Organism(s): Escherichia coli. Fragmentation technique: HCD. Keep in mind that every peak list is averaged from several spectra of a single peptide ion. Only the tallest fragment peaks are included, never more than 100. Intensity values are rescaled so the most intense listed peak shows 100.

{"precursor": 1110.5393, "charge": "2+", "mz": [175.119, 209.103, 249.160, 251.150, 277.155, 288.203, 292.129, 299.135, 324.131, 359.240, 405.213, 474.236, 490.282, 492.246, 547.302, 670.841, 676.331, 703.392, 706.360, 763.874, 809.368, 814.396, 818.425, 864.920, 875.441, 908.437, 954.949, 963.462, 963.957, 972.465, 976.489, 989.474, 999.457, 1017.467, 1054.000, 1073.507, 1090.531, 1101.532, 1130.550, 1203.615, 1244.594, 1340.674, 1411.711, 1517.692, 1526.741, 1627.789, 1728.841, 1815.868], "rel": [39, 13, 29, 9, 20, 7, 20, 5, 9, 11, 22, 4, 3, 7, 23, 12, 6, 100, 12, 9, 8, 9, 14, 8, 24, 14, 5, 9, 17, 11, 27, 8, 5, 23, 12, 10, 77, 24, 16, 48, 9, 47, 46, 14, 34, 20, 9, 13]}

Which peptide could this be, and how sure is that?
IYQSTTN[Deamidated]AHINTGDGVGMAIR, probability 0.99

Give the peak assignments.
175.119	y1
209.103	int(AH)
249.160	a2
251.150	int(HI)
277.155	b2
288.203	y2
292.129	int(YQ)
324.131	int(N[Deamidated]AH)
359.240	y3
405.213	b3
474.236	b4-H2O
490.282	y4
492.246	b4
547.302	y5
670.841	y13(2+)
676.331	b6-H2O
703.392	y7
706.360	y14(2+)
763.874	y15(2+)
809.368	b7
814.396	y16(2+)
818.425	y8
864.920	y17(2+)
875.441	y9
908.437	y18(2+)
963.462	y19-H2O(2+)
963.957	y19-NH3(2+)
972.465	y19(2+)
976.489	y10
989.474	a9
999.457	b9-H2O
1017.467	b9
1054.000	y20(2+)
1073.507	y11-NH3
1090.531	y11
1101.532	p-H2O(2+)
1130.550	b10
1203.615	y12
1244.594	b11
1340.674	y13
1411.711	y14
1517.692	b14
1526.741	y15
1627.789	y16
1728.841	y17
1815.868	y18

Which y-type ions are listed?
y1, y2, y3, y4, y5, y7, y8, y9, y10, y11, y12, y13, y14, y15, y16, y17, y18, y19 and y20.

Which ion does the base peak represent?
m/z: 703.392 | Ion: y7 | Description: the last 7 residues (GVGMAIR), charge 1+

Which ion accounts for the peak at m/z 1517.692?
m/z 1517.692: b14, the first 14 residues (IYQSTTNAHINTGD), charge 1+.

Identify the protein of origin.
Succinate dehydrogenase flavoprotein subunit (sdhA, P0AC41), residues 208 to 228.